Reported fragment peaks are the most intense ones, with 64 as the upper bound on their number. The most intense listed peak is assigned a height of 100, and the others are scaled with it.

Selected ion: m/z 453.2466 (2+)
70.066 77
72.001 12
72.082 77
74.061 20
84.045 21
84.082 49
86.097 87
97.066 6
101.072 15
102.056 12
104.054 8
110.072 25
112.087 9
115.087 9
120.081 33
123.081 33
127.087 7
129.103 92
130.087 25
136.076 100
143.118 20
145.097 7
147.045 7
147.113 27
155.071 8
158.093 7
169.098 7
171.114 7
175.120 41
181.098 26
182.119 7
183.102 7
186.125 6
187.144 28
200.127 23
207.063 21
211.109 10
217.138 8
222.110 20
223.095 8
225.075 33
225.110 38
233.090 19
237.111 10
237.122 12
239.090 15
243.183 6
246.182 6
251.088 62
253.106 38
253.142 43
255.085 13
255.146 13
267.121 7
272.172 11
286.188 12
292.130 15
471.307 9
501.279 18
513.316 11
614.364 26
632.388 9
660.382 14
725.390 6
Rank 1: YQITQPR (probable, 95%)
Mods: none
Elemental formula: C40H64N12O12
Calculated mass: 904.4767 Da
Precursor error: +2.2 ppm
Intensity explained: 32%
Bonds covered: 4 of 6
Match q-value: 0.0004
Species: Nitrospira moscoviensis
Neutral mass: 904.479 Da
Order not fixed by the main ion series: Y1-Q2, T4-Q5
Identified fragments:
- y1, 175.120
- y2, 272.172
- y4, 501.279
- y5, 614.364
- b2, 292.130
- y1-NH3, 158.093
- y2-NH3, 255.146
- y6-NH3, 725.390
- immonium P, 70.066
- immonium T, 74.061
- immonium Q-NH3, 84.045
- immonium L/I, 86.097
- immonium Q, 101.072
- immonium R-NH3, 112.087
- immonium Y, 136.076

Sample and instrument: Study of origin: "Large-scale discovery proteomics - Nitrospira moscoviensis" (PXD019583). The sample derives from Nitrospira moscoviensis. Sample details: strain: M-1; genome: NZ_CP011801.1; material: cells; medium: NOB mineral salts medium with nitrite; setting: membrane bioreactor, steady state; extract: membrane protein fraction (DDM solubilised). The digestion used trypsin. Instrument | Q Exactive.